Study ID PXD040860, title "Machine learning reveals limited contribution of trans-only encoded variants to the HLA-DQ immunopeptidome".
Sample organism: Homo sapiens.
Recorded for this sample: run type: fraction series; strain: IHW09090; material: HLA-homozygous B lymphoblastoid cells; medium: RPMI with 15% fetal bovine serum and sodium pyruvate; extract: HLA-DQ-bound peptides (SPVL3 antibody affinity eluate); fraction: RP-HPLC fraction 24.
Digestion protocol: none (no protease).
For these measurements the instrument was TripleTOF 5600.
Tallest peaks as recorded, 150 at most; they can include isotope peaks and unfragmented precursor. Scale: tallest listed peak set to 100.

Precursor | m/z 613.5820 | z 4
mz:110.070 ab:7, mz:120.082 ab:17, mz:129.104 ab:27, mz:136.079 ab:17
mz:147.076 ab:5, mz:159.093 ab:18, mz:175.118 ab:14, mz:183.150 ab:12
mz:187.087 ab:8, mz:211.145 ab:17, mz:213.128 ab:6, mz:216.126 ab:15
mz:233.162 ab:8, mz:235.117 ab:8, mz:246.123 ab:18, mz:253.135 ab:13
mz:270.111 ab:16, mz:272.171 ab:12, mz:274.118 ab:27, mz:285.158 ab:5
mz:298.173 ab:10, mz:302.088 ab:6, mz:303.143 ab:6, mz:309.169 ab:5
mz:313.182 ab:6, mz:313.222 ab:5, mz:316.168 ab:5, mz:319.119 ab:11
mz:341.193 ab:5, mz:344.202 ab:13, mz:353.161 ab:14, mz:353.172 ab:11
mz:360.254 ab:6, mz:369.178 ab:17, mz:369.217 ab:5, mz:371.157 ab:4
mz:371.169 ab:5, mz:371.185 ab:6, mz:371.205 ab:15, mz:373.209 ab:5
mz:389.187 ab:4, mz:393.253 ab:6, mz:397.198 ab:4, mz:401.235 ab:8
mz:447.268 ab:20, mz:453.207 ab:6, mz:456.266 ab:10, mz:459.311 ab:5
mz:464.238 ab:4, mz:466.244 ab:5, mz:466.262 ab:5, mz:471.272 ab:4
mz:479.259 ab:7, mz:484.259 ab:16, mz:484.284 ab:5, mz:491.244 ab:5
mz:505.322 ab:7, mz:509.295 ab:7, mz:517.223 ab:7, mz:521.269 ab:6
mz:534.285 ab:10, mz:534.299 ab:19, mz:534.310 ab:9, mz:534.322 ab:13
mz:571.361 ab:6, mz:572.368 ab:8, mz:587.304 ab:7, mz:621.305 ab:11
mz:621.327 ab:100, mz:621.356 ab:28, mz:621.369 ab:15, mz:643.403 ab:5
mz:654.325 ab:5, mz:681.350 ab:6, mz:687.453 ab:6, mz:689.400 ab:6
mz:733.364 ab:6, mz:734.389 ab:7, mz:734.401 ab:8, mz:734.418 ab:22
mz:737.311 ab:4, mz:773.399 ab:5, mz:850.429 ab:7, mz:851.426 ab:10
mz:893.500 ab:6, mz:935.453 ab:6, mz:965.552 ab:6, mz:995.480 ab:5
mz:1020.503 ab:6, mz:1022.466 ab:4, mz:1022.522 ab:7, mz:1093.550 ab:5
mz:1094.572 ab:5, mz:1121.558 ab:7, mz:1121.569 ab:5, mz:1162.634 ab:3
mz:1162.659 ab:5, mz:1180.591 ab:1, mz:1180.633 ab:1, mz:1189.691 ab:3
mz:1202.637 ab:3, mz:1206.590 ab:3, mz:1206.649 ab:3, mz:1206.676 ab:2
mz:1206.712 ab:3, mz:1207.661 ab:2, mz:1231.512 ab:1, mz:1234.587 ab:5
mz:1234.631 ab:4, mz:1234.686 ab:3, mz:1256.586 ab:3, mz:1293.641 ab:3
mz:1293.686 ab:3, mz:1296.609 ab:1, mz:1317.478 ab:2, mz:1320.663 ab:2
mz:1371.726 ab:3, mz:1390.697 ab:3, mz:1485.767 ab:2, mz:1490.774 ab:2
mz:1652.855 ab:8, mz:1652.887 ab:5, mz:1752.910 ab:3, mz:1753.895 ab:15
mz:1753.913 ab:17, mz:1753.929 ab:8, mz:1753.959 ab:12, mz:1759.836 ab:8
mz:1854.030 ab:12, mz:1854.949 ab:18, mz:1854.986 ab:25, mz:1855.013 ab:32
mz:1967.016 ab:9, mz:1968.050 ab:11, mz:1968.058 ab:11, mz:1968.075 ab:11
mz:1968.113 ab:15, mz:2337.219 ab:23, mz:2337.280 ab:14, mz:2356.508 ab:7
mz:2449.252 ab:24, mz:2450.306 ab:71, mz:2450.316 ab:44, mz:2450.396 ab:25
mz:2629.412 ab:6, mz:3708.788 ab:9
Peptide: LPSWLTTGNYRIESVLSSSGKR
Reliability: 99%
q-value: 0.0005 | From protein: Ganglioside GM2 activator (GM2A, P17900) | Species: Homo sapiens | Precursor neutral mass: 2450.299 Da | Order not shown by the fragments: L1-P2, G8-R11, I12-V15, S19-K21
Identified fragments: 621.327 = y6, 734.418 = y7, 447.268 = y4, 534.299 = y5, 1854.949 = y17, 159.093 = W immonium, 211.145 = b2, 1753.913 = y16, 484.259 = b4, 175.118 = y1, 353.161 = PSW-H2O internal, 183.150 = a2, 1968.050 = y18, 298.173 = b3, 1652.855 = y15, 850.429 = b15-H2O^2, 371.169 = PSW internal, 373.209 = LTTG internal, 466.244 = b4-H2O, 1162.634 = y11